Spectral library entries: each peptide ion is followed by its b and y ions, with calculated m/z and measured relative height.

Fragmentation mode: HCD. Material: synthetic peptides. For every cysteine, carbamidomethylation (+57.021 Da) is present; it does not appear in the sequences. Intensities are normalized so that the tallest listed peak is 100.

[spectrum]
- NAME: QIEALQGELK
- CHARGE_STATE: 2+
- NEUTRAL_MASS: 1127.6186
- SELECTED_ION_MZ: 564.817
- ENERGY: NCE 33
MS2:
{887.4833, 100%} <y8>
{147.1128, 61%} <y1>
{446.2609, 59%} <y4>
{758.4407, 55%} <y7>
{687.4036, 50%} <y6>
{260.1969, 47%} <y2>
{574.3195, 38%} <y5>
{242.1499, 21%} <b2>
{1000.5673, 9%} <y9>
{389.2395, 7%} <y3>
{371.1925, 5%} <b3>
{442.2296, 5%} <b4>
{344.2054, 3%} <y6++>
{287.6634, 2%} <y5++>

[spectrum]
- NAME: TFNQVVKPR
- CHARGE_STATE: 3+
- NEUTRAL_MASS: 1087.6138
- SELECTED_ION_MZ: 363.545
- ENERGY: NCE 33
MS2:
{499.3351, 100%} <y4>
{598.4035, 77%} <y5>
{272.1717, 67%} <y2>
{175.1190, 39%} <y1>
{400.2667, 38%} <y3>
{726.4621, 23%} <y6>
{420.7561, 7%} <y7++>
{840.5050, 7%} <y7>
{299.7054, 7%} <y5++>
{249.1234, 6%} <b2>
{363.1663, 5%} <b3>
{494.2903, 3%} <y8++>
{363.7347, 3%} <y6++>
{250.1712, 2%} <y4++>
{491.2249, 2%} <b4>

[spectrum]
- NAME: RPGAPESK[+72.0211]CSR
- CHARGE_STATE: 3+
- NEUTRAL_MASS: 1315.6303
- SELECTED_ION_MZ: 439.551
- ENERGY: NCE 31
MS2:
{382.2197, 100%} <b4>
{608.3151, 25%} <b6>
{262.1510, 20%} <y2>
{240.1399, 16%} <b5++>
{175.1190, 15%} <y1>
{311.1826, 11%} <b3>
{695.3471, 9%} <b7>
{254.1611, 8%} <b2>
{448.2352, 3%} <b8++>
{304.6612, 2%} <b6++>
{895.4632, 2%} <b8>
{191.6135, 2%} <b4++>
{348.1772, 1%} <b7++>
{479.2725, 1%} <b5>
{503.7347, 1%} <y8++>
{311.6525, 1%} <y4++>
{532.2455, 1%} <y9++>
{127.5842, 1%} <b2++>
{622.2977, 1%} <y4>

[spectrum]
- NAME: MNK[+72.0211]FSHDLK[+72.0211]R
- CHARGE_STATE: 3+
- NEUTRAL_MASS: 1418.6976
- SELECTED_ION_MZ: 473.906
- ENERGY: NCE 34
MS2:
{827.4370, 100%} <y6>
{603.3461, 92%} <y4>
{974.5054, 76%} <y7>
{175.1190, 72%} <y1>
{488.3191, 61%} <y3>
{370.7061, 44%} <y5++>
{740.4050, 41%} <y5>
{587.8144, 37%} <y8++>
{414.2221, 35%} <y6++>
{375.2350, 31%} <y2>
{644.8359, 31%} <y9++>
{487.7563, 28%} <y7++>
{446.2068, 10%} <b3>
{246.0907, 8%} <b2>
{302.1767, 3%} <y4++>

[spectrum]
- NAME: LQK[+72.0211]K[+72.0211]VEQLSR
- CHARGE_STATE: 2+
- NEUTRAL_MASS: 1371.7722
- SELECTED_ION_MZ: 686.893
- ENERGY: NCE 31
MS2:
{1131.6368, 100%} <y8>
{731.4046, 72%} <y6>
{175.1190, 69%} <y1>
{931.5207, 61%} <y7>
{632.3362, 52%} <y5>
{242.1499, 47%} <b2>
{262.1510, 30%} <y2>
{442.2660, 30%} <b3>
{503.2936, 22%} <y4>
{566.3220, 21%} <y8++>
{375.2350, 15%} <y3>
{630.3513, 9%} <y9++>
{741.4505, 5%} <b5>
{642.3821, 3%} <b4>
{466.2640, 2%} <y7++>
{870.4931, 1%} <b6>
{371.2289, 1%} <b5++>
{1198.6677, 1%} <b9>
{1111.6357, 1%} <b8>

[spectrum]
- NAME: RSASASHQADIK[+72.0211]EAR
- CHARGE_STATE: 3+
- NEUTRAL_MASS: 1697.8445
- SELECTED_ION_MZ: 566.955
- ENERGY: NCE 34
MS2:
{874.4629, 100%} <y7>
{413.2017, 85%} <b8++>
{560.2787, 83%} <b6>
{803.4258, 56%} <y6>
{1002.5214, 56%} <y8>
{697.3376, 55%} <b7>
{506.2338, 54%} <b10++>
{688.3988, 41%} <y5>
{349.1725, 40%} <b7++>
{246.1561, 36%} <y2>
{175.1190, 31%} <y1>
{575.3148, 29%} <y4>
{448.7203, 26%} <b9++>
{473.2467, 16%} <b5>
{375.1987, 15%} <y3>
{562.7758, 12%} <b11++>
{570.2938, 12%} <y9++>
{158.0924, 4%} <b3++>

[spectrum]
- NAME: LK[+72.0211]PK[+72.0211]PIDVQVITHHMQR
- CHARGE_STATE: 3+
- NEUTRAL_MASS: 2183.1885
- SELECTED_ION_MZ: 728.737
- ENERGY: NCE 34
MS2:
{787.4170, 100%} <y13++>
{1573.8268, 76%} <y13>
{314.2074, 43%} <b2>
{809.3835, 41%} <y6>
{936.0015, 41%} <y15++>
{922.4676, 38%} <y7>
{175.1190, 32%} <y1>
{1021.5360, 26%} <y8>
{571.2769, 25%} <y4>
{1149.5946, 25%} <y9>
{708.3358, 23%} <y5>
{1363.6899, 20%} <y11>
{1248.6630, 17%} <y10>
{434.2180, 16%} <y3>
{887.4750, 13%} <y14++>
{624.8351, 7%} <y10++>
{682.3486, 7%} <y11++>
{303.1775, 5%} <y2>
{411.2602, 5%} <b3>
{1476.7740, 4%} <y12>
{354.6716, 4%} <y5++>
{611.3763, 4%} <b4>
{405.1954, 4%} <y6++>
{286.1421, 4%} <y4++>
{738.8906, 3%} <y12++>

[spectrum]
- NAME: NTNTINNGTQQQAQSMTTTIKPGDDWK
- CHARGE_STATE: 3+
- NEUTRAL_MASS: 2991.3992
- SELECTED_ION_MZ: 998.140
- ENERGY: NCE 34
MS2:
{717.3203, 100%} <y6>
{216.0979, 65%} <b2>
{845.4152, 52%} <y7>
{333.1921, 46%} <y2>
{431.1885, 31%} <b4>
{1479.7148, 15%} <y13>
{1160.5946, 14%} <y10>
{1261.6423, 13%} <y11>
{1059.5470, 12%} <y9>
{1678.8105, 12%} <y15>
{448.2191, 11%} <y3>
{958.4993, 10%} <y8>
{1607.7734, 10%} <y14>
{1392.6827, 9%} <y12>
{1225.0742, 9%} <y22++>
{147.1128, 8%} <y1>
{829.3799, 6%} <b8>
{330.1408, 5%} <b3>